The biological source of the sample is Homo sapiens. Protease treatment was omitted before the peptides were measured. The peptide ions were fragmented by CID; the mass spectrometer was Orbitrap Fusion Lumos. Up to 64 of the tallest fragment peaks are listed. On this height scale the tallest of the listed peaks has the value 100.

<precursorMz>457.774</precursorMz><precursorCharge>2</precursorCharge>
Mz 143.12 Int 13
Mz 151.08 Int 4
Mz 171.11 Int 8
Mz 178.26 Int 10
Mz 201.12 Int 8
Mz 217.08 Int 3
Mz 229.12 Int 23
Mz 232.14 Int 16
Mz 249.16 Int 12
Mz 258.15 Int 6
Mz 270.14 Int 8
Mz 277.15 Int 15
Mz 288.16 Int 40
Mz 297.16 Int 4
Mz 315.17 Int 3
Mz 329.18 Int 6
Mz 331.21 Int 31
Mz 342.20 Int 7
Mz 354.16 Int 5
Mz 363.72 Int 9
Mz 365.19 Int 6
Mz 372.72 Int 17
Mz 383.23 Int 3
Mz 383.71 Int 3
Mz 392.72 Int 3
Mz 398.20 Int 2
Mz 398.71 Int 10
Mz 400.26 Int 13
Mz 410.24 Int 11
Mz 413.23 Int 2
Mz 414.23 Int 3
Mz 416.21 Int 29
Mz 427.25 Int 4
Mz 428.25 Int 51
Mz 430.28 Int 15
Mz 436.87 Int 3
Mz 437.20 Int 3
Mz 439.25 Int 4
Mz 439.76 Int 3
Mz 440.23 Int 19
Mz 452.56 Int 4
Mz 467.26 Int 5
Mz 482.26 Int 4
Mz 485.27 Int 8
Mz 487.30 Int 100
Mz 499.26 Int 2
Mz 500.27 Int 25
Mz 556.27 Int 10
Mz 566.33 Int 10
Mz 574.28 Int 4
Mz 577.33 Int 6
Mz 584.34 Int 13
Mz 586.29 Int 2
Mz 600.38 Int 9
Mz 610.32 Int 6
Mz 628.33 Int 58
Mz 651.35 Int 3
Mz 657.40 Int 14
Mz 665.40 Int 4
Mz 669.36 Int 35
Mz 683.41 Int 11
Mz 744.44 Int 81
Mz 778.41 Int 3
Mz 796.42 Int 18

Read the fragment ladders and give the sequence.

Precursor at m/z 457.774 and 2+, hence neutral mass 913.533 Da.

y ions: C-terminus first, starting mass water plus a proton (19.018):
y2 232.14: +213.12 = a gap that could be G + R, or N + V
y3 331.21: +99.07 = V
y4 430.28: +99.07 = V
y5 487.30: +57.02 = G
y6 600.38: +113.08 = L/I
y7 657.40: +57.02 = G
y8 744.44: +87.04 = S
From the last y ion to the whole peptide (MH+): 170.10 = a gap that could be A + V, or G + L/I

b-ion series, N-terminus onward, starting at 1.007 (a proton):
b2 171.11: +170.10 = a gap that could be A + V, or G + L/I
b3 258.15: +87.04 = S
b4 315.17: +57.02 = G
b5 428.25: +113.08 = L/I
b6 485.27: +57.02 = G
b7 584.34: +99.07 = V
b8 683.41: +99.07 = V
From the end of the b ladder to the whole peptide (MH+, less water): 213.12 = a gap that could be G + R, or N + V

Together the steps give <170.10>SGLGVV<213.12>, with each open stretch written as its mass. L is written for L/I.

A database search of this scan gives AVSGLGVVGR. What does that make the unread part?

Gap 170.10 -> AV (170.106)
Gap 213.12 -> GR (213.123)
Total: 913.535 Da calculated, 913.533 Da from the precursor.

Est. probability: 99%
What each peak is:
y_2+: 232.14
y_3+: 331.21
y_4+: 430.28
y_5+: 487.30
y_6+: 600.38
y_7+: 657.40
y_8+: 744.44
y_8++: 372.72
b_2+: 171.11
b_3+: 258.15
b_4+: 315.17
b_5+: 428.25
b_6+: 485.27
b_7+: 584.34
b_8+: 683.41
y_8-H2O++: 363.72
b_4-H2O+: 297.16
b_5-H2O+: 410.24
b_6-H2O+: 467.26
b_7-H2O+: 566.33
b_8-H2O+: 665.40
a_2+: 143.12
a_5+: 400.26
Probable second peptide in the scan: VELGTQPAT (2+), giving b_2+ 229.12, y_3+ 288.16, b_3+ 342.20, y_4+ 416.21, b_5+ 500.27, y_6+ 574.28, b_6+ 628.33, b_8+ 796.42